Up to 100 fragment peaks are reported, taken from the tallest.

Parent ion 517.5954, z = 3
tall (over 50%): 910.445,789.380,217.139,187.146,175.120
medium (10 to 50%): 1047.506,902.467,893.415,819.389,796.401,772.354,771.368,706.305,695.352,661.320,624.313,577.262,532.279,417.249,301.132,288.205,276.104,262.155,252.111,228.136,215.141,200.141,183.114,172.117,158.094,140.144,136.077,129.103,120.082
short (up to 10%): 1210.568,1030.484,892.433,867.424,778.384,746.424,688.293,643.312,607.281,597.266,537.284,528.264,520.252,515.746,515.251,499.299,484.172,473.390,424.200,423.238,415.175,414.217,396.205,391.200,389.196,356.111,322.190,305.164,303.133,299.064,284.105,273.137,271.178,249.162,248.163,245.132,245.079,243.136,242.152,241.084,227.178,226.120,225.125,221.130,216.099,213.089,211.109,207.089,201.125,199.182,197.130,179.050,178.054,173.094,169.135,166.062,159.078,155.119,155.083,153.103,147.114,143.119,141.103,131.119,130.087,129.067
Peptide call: INIYHNTASNTFR [near certain, 99%]
Mass error: +0.4 ppm
Protein: Ena/VASP-like protein (EVL, Q9UI08)
Precursor neutral mass: 1549.764 Da
Order taken from the database: I1-N2
Assigned peaks: imm F = 120.08 | imm Y = 136.08 | y1-NH3 = 158.09 | y1 = 175.12 | a2 = 200.14 | b2-NH3 = 211.11 | b2 = 228.14 | int(SNT) = 303.13 | y2-NH3 = 305.16 | y2 = 322.19 | int(NIY) = 391.20 | int(IYH) = 414.22 | int(YHN) = 415.18 | y3 = 423.24 | int(HNTA) = 424.20 | y9-H2O^2 = 515.25 | y9-NH3^2 = 515.75 | y4-NH3 = 520.25 | int(NIYH) = 528.26 | y4 = 537.28 | y5 = 624.31 | y6 = 695.35 | y7-H2O = 778.38 | y7 = 796.40 | y8-H2O = 892.43 | y8-NH3 = 893.42 | y8 = 910.45 | y9-NH3 = 1030.48 | y9 = 1047.51 | y10 = 1210.57

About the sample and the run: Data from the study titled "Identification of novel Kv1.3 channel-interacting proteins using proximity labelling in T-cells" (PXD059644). The sample was sourced from Homo sapiens. Sample details: strain: Jurkat clone E6-1; material: cells; medium: RPMI-1640 with 10% FBS. Cleaved with trypsin. Instrument used: Q Exactive. Fragments with a clear isotope pattern were recalculated as singly charged ions.